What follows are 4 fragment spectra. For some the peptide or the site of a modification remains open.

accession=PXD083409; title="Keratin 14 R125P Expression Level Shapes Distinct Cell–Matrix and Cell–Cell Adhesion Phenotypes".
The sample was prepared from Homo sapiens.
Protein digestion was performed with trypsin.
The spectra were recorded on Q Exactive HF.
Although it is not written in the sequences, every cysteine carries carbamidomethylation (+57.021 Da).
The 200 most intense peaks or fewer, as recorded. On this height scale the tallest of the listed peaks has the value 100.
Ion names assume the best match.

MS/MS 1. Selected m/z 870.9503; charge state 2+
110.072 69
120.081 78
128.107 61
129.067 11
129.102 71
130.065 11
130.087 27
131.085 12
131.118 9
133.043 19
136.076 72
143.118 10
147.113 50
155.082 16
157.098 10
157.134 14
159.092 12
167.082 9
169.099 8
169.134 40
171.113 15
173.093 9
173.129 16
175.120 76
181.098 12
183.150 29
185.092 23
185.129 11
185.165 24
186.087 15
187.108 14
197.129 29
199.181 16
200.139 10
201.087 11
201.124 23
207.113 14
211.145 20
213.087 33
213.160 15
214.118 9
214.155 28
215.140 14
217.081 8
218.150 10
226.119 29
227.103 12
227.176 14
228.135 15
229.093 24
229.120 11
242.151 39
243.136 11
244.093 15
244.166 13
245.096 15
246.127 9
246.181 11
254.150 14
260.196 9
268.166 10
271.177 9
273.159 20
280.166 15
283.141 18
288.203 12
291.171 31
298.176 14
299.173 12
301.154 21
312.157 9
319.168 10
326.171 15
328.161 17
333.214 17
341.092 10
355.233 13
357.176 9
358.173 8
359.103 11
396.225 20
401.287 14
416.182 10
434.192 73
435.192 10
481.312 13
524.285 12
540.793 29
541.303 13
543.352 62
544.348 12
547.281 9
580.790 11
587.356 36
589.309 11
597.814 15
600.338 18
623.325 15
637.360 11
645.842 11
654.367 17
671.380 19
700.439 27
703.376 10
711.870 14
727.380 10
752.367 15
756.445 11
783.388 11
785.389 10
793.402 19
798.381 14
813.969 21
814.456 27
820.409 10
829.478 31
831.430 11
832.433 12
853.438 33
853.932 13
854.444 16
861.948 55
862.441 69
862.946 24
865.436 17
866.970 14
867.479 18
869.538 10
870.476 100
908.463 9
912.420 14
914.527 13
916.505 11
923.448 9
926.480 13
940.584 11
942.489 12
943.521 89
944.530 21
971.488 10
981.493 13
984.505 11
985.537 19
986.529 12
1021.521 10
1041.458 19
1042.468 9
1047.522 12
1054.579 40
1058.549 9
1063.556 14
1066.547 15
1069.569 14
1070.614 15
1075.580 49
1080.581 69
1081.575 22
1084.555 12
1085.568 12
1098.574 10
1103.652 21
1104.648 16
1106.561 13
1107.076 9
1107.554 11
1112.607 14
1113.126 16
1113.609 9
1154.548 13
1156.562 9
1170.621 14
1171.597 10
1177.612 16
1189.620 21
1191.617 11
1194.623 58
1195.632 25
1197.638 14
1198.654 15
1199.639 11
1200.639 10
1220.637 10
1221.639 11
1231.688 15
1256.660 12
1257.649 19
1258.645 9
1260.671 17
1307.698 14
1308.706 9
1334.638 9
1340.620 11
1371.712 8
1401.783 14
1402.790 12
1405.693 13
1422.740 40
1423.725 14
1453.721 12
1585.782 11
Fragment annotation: y1 +R (175.120) | y2 +I (288.203) | y3 +L (401.287) | y5 +GE (587.356) | y6 +I (700.439) | y7 +E (829.478) | y8 +N (943.521) | y9 +H (1080.581) | y9^2 (540.793) | y10 +N (1194.623) | y10^2 (597.814) | y11 +L (1307.698) | y12 +D (1422.740) | y12^2 (711.870) | y13 +Y (1585.782) | y13^2 (793.402) | b2 +(ac)-LY (319.168) | b3 +D (434.192) | b4 +L (547.281) | b6 +NH (798.381) | b7 +N (912.420) | b8 +E (1041.458) | b9 +I (1154.548) | b11 +GE (1340.620) | y2-NH3 (271.177) | y9-NH3 (1063.556) | y11-NH3^2 (645.842) | b2-H2O (301.154) | b3-H2O (416.182) | a1 (128.107) | a2 (291.171) | precursor-H2O^2 (861.948) | precursor-NH3^2 (862.441) | internal IG-CO (143.118) | internal IG (171.113) | internal LI-CO (199.181) | internal LN-CO (200.139) | internal DL-CO (201.124) | internal EI-CO (215.140) | internal LI (227.176) | internal LN (228.135) | internal DL (229.120) | internal EI (243.136) | internal NE (244.093) | internal NEI (357.176) | imm(H) (110.072) | imm(Y) (136.076) | b3 13C (435.192) | precursor-NH3^2 13C (862.946) | y8 13C (944.530) | b8 13C (1042.468) | y9 13C (1081.575) | y10 13C (1195.632) | y11 13C (1308.706)
Sequence: (ac)-LYDLNHNEIGELIR
Confidence: moderate
Alternatives: none found

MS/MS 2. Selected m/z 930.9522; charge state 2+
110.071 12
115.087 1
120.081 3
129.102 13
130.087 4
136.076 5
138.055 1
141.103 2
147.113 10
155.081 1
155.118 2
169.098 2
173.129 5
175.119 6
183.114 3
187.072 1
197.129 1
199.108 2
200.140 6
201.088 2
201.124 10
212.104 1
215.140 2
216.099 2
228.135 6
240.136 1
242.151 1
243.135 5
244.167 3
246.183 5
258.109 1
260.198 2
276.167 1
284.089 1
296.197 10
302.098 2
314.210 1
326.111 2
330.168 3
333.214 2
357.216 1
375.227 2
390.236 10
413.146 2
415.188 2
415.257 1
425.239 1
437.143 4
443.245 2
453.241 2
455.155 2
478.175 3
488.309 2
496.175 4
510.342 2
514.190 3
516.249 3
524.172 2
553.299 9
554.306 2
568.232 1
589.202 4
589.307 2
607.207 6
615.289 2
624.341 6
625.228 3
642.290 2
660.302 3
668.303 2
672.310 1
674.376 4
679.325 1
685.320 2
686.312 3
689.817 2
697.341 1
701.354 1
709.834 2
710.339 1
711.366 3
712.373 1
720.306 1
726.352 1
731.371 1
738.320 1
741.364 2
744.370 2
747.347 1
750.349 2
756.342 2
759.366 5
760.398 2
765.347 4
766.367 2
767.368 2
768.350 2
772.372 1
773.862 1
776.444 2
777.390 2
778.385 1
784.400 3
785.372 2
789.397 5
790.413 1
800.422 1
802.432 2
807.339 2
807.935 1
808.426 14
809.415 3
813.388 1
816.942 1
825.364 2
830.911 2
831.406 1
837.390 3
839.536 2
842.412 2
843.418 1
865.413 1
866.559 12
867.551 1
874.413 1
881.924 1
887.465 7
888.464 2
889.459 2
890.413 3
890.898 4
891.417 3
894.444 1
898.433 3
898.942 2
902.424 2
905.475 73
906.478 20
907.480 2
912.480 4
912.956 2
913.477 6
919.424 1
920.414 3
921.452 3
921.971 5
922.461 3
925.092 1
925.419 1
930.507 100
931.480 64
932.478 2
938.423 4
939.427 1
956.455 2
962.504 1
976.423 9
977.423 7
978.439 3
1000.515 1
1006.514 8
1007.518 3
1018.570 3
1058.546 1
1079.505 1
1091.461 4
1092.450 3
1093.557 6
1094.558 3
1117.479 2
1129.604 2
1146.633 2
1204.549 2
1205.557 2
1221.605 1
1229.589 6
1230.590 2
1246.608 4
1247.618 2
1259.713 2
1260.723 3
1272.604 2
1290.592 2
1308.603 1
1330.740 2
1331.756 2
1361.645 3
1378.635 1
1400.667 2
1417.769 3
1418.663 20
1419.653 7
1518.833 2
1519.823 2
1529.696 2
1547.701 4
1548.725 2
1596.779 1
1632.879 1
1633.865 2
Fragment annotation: y1 +K (147.113) | y2 +V (246.183) | y3 +S (333.214) | y4 +G (390.236) | y5 +Y (553.299) | y6 +A (624.341) | y7 +S (711.366) | y8 +P (808.426) | y9 +P (905.475) | y9^2 (453.241) | y10 +T (1006.514) | y11 +S (1093.557) | y12 +H(ox) (1246.608) | y13 +D (1361.645) | y14 +G (1418.663) | y14^2 (709.834) | y15 +E (1547.701) | y17^2 +SL (874.413) | b2 +LS (201.124) | b3 +L (314.210) | b4 +E (443.245) | b7 +GDH(ox) (768.350) | b13 (1308.603) | y1-H2O (129.102) | y1-NH3 (130.087) | y8-H2O (790.413) | y9-H2O (887.465) | y12-NH3 (1229.589) | y13-H2O^2 (672.310) | y14-H2O (1400.667) | y15-H2O (1529.696) | y15-H2O^2 (765.347) | y17-H2O^2 (865.413) | b2-H2O (183.114) | b3-H2O (296.197) | b4-H2O (425.239) | b7-H2O (750.349) | b9-H2O (938.423) | b13-H2O (1290.592) | a2 (173.129) | a4 (415.257) | internal EG (187.072) | internal TP (199.108) | internal LE-CO (215.140) | internal LE (243.135) | internal EGD-H2O (284.089) | internal EGD (302.098) | internal GDH(ox) (326.111) | internal SLE (330.168) | internal GDH(ox)S (413.146) | internal EGDH(ox) (455.155) | internal PPSAY (516.249) | imm(H) (110.071) | imm(Y) (136.076) | y5 13C (554.306) | y14^2 13C (710.339) | y7 13C (712.373) | y9-H2O 13C (888.464) | y9 13C (906.478) | y9 13C2 (907.480) | b9-H2O 13C (939.427) | y10 13C (1007.518) | y11 13C (1094.558) | y12-NH3 13C (1230.590) | y12 13C (1247.618)
Sequence: LSLEGDH(ox)STPPSAYGSVK
Confidence: strong
Alternatives: none found

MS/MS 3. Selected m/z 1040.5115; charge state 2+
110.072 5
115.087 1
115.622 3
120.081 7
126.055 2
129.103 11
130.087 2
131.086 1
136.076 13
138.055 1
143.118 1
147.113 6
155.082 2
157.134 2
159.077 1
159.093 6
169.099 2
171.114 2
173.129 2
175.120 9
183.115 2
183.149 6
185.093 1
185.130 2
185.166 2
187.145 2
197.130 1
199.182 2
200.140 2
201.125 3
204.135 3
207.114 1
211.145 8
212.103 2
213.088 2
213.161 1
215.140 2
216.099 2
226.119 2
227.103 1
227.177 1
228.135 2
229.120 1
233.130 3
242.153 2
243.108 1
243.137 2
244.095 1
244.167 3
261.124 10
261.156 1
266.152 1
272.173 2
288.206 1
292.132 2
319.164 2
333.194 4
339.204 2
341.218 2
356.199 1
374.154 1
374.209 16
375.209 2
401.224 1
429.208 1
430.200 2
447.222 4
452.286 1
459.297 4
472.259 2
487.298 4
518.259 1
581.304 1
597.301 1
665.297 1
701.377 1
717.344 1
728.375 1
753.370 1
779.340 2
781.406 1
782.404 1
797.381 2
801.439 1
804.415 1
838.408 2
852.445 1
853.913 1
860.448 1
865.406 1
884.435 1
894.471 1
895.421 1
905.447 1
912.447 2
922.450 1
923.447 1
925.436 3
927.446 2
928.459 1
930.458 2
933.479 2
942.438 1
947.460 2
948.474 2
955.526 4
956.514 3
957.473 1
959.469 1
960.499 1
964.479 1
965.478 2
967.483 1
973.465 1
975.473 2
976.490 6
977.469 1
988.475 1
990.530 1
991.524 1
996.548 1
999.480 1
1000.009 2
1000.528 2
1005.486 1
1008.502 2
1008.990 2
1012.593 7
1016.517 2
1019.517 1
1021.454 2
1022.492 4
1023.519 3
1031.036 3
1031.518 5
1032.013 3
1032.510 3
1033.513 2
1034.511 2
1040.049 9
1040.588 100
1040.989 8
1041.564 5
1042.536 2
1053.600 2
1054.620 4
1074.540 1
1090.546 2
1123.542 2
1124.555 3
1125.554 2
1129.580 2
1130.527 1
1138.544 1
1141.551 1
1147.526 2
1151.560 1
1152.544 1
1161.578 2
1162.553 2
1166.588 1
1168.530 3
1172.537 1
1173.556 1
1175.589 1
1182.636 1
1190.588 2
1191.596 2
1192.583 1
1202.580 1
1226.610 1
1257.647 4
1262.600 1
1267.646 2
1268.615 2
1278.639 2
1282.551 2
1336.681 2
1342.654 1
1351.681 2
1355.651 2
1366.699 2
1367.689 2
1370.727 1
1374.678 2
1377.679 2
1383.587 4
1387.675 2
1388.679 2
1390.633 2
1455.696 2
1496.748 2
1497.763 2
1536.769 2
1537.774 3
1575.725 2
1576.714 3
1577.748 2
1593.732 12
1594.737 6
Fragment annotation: y1 +K (147.113) | y2 +G (204.135) | y3 +D (319.164) | y4 +Q (447.222) | y5 +W(diox) (665.297) | y6 +N (779.340) | y8 +NQ (1021.454) | y10 +NF (1282.551) | y11 +T (1383.587) | y13 +PI (1593.732) | y13^2 (797.381) | y14^2 +L (853.913) | b2 +IP (211.145) | b3 +Y (374.209) | b4 +L (487.298) | y1-H2O (129.103) | y1-NH3 (130.087) | y4-H2O (429.208) | y4-NH3 (430.200) | y13-H2O (1575.725) | y13-NH3 (1576.714) | y16-NH3^2 (975.473) | b3-H2O (356.199) | a2 (183.149) | a4 (459.297) | precursor-H2O^2 (1031.518) | imm(F) (120.081) | imm(Y) (136.076) | imm(W) (159.093) | b3 13C (375.209) | precursor-H2O^2 13C (1032.013) | precursor-H2O^2 13C2 (1032.510) | y13 13C (1594.737)
Sequence: IPYLPITNFNQNW(diox)QDGK
Confidence: strong
Alternatives: none found

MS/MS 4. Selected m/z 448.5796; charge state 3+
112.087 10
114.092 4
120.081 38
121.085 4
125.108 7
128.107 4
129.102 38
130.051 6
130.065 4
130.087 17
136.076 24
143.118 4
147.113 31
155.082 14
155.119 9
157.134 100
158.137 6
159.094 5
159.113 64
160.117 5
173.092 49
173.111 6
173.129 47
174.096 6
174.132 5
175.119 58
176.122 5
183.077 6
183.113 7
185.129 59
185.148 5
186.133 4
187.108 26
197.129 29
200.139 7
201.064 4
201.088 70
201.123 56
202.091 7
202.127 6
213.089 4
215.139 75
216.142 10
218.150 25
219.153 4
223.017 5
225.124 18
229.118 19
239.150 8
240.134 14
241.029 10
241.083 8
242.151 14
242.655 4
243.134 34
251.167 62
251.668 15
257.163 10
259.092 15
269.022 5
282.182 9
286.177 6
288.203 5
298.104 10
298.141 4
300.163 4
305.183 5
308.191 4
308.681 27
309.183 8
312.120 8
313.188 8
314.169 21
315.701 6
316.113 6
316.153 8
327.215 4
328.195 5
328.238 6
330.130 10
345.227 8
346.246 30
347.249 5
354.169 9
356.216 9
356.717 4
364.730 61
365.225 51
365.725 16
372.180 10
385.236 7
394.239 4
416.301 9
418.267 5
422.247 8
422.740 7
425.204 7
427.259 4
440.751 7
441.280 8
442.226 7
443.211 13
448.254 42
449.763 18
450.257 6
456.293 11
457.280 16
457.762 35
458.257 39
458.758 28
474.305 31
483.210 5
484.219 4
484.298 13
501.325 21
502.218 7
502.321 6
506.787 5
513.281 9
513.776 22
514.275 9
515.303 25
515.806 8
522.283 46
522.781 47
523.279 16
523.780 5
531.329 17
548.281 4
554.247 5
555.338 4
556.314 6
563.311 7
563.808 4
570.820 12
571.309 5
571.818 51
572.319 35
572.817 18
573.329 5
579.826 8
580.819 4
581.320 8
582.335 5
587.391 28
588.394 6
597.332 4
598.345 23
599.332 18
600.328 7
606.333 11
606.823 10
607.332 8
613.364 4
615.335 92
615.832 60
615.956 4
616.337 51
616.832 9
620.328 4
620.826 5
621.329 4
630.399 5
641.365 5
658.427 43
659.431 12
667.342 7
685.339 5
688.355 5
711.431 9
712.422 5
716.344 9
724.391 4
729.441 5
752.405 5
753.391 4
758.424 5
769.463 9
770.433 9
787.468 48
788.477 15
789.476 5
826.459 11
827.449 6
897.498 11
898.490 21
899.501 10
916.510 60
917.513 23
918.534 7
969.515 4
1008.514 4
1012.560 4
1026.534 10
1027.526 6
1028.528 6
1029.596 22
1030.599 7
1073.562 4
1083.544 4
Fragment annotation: y1 +R (175.119) | y2 +L (288.203) | y3 +G (345.227) | y4 +R (501.325) | y4^2 (251.167) | y6 +EQ (758.424) | y7^2 +R (457.762) | y9^2 +DL (571.818) | b2 +EA (201.088) | b3 +D (316.113) | y3-H2O (327.215) | y3-NH3 (328.195) | y4-NH3 (484.298) | y7-NH3 (897.498) | y9-NH3^2 (563.311) | y10-H2O^2 (598.345) | b2-H2O (183.077) | b3-H2O (298.104) | a2 (173.092) | imm(R-NH3) (112.087) | a2 13C (174.096) | y1 13C (176.122) | b2 13C (202.091) | y4^2 13C (251.668) | y9-NH3^2 13C (563.808) | y9^2 13C (572.319) | y9^2 13C2 (572.817)
Sequence: EADLREQRGLR with an M+1 precursor
Confidence: strong
Alternatives: none found